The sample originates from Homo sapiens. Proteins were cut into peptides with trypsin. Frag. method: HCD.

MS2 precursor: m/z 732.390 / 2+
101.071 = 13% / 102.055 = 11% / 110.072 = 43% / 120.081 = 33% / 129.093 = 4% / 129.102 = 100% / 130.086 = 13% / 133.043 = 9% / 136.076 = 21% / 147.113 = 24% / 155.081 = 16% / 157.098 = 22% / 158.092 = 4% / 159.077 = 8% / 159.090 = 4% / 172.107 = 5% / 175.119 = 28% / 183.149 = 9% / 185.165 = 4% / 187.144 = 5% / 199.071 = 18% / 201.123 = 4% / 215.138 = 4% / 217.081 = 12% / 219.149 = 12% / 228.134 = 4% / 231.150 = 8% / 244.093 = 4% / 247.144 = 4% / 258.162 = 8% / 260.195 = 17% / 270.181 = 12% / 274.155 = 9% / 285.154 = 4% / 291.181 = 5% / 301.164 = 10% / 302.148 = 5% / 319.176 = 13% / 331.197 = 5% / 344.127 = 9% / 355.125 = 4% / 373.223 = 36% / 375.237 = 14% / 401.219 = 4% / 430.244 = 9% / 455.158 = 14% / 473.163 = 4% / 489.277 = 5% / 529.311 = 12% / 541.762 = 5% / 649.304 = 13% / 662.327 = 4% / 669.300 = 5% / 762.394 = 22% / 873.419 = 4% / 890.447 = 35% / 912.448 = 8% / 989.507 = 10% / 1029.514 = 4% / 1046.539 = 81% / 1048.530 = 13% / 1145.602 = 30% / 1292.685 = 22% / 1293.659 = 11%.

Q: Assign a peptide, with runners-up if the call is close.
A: [Carbamyl]-KFVGVQLC[Carbamidomethyl]NSLR
Probability: 0.99

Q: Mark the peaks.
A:
101.071,imm(Q)
120.081,imm(F)
133.043,imm(C(cam))
158.092,y1-NH3+
172.107,b1+
175.119,y1+
285.154,internal-GVQ
291.181,a2+
301.164,b2-H2O+
302.148,b2-NH3+
319.176,b2+
375.237,y3+
401.219,b3-NH3+
489.277,y4+
649.304,y5+
762.394,y6+
873.419,y7-NH3+
890.447,y7+
989.507,y8+
1029.514,y9-NH3+
1046.539,y9+
1145.602,y10+
1292.685,y11+

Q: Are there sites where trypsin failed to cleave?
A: Yes: after K1 (1 in all).

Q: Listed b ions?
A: b1 and b2.

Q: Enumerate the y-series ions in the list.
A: y1, y3, y4, y5, y6, y7, y8, y9, y10 and y11.